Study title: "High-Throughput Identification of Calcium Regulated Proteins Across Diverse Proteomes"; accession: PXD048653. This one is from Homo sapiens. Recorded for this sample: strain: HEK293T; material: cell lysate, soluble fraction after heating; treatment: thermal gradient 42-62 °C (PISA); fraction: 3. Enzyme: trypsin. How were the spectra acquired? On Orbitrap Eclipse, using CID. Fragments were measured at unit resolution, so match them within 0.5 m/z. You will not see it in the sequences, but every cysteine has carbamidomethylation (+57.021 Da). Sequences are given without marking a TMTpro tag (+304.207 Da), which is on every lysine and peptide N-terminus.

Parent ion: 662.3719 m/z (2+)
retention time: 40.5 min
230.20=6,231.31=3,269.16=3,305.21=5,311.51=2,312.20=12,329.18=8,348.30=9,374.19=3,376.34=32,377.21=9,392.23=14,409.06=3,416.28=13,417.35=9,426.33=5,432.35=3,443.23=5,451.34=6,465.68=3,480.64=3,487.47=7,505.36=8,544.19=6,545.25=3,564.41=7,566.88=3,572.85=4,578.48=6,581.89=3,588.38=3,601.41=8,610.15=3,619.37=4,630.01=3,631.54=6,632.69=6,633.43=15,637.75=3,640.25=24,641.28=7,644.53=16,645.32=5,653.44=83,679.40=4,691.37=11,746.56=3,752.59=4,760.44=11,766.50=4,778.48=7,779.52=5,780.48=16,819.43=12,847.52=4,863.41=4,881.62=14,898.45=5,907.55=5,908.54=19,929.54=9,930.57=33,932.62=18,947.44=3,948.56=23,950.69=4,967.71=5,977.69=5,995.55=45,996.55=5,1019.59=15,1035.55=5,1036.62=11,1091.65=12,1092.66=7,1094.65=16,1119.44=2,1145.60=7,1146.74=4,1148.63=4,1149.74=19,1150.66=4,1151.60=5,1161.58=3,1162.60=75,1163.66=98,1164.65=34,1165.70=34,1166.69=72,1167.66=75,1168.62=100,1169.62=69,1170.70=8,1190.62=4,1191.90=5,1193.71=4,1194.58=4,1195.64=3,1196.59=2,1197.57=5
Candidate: SLQFTNPGR
Probability correct: 99%
Mods: only the fixed ones; Molecular formula: C52[13C]7H95N15[15N]2O17; Mass error: +1.9 ppm; Matched intensity: 22%; Cleavages seen: 7 of 8; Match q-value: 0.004; Residues the ladder does not order: P7-G8
Peak annotations: y3-NH3 312.20, y3 329.18, b1 392.23, y4-NH3 426.33, y4 443.23, b2-H2O 487.47, b2 505.36, b3 633.43, p-H2O 2+ 653.44, y6 691.37, b4 780.48, y7 819.43, b5 881.62, y8 932.62, b6-H2O 977.69, b6 995.55, b6 isotope 996.55, b8 1149.74, b8 isotope 1150.66